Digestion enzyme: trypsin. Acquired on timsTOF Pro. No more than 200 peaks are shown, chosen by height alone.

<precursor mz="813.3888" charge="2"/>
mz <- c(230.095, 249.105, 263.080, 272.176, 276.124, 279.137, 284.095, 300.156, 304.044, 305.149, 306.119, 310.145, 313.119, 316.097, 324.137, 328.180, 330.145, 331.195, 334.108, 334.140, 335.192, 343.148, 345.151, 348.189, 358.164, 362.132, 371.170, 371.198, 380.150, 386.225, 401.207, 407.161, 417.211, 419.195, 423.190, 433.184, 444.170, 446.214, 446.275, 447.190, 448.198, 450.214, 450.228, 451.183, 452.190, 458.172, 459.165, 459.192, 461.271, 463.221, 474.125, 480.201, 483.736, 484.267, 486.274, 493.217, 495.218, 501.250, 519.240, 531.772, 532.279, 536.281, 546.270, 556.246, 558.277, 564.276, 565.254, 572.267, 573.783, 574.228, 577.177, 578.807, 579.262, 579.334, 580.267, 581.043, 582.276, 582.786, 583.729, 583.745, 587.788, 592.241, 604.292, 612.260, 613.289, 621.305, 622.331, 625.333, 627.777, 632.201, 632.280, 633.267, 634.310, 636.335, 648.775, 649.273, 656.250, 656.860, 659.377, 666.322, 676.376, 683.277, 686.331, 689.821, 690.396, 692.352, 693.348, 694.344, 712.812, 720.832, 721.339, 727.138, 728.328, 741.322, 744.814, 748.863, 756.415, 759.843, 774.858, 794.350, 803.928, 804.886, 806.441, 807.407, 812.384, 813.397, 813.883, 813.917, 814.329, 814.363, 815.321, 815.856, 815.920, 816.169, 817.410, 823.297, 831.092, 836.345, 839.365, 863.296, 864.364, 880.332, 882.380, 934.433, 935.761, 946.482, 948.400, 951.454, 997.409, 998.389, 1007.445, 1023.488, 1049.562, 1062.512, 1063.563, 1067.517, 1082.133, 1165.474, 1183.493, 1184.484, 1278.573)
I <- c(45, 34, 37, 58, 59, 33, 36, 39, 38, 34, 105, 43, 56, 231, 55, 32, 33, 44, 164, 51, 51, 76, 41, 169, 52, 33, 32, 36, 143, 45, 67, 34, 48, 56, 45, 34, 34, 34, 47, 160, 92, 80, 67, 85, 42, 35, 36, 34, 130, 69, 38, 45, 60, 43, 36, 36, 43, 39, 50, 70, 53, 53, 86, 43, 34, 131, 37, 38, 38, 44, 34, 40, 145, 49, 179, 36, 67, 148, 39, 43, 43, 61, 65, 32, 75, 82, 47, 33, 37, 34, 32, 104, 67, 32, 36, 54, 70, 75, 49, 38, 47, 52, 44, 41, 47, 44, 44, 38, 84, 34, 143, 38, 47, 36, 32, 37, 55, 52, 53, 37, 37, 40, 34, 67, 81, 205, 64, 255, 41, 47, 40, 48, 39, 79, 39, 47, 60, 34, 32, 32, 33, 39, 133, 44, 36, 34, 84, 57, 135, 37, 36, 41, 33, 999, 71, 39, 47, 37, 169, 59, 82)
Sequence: AIYDTPC[+57.0215]ILEDSTK
Confidence: 99%
Modified residues: carbamidomethylation on C7
Molecular formula: C70H112N16O26S
Labelled peaks: 1062.512 y9, 348.189 b3, 579.262 y5, 721.339 y12^2, 564.276 b5, 712.812 y12-NH3^2, 1278.573 y11, 450.214 y4, 463.221 b4, 582.276 y10^2, 335.192 y3, 728.328 int PC[+57.0215]ILED, 692.352 y6, 934.433 b8, 804.886 p-NH3^2